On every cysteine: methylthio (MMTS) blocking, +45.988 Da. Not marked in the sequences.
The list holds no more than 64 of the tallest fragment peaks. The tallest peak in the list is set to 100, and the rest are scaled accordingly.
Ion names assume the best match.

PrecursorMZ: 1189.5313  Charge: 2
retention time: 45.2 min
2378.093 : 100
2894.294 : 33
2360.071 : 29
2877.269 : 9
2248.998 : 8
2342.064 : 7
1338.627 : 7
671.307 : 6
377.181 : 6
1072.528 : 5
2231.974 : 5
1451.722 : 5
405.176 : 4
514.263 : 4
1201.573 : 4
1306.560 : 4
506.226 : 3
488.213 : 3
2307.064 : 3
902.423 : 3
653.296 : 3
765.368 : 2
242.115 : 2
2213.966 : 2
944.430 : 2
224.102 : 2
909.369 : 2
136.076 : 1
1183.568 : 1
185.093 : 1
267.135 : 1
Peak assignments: {"514.263": "y4", "765.368": "y6", "902.423": "y7", "1072.528": "y9", "1201.573": "y10", "1338.627": "y11", "1451.722": "y12", "944.430": "y16^2", "2307.064": "y20", "1306.560": "b12", "2231.974": "b20", "1183.568": "y10-H2O", "909.369": "b9-H2O", "2213.966": "b20-H2O", "2378.093": "precursor"}
Leading candidate: AGNTFTCSVLHEGLHNHHTEK
Assignment confidence: 0.90
Calculated monoisotopic mass: 2377.0692 Da; Precursor mass error: -8.9 ppm; Intensity explained: 55%; Bond coverage: 10 of 20; Stretches of unproven order: G2-F5, T6-V9, G13-L14, N16-H17, H18-E20

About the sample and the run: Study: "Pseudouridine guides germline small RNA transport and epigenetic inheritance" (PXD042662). The sample material stems from Arabidopsis thaliana. The study asks whether pseudouridine marks inherited germline small RNAs in Arabidopsis and mouse. This proteomics part immunoprecipitates GFP-tagged NHP2, a cofactor of the pseudouridine synthase DKC1, from Arabidopsis plants and compares it with control immunoprecipitations from wild-type Col-0 plants to find interacting proteins such as Argonautes. Sample details: extract: anti-GFP immunoprecipitation. Enzymatic digestion was performed using trypsin. Spectra from Orbitrap Exploris 480.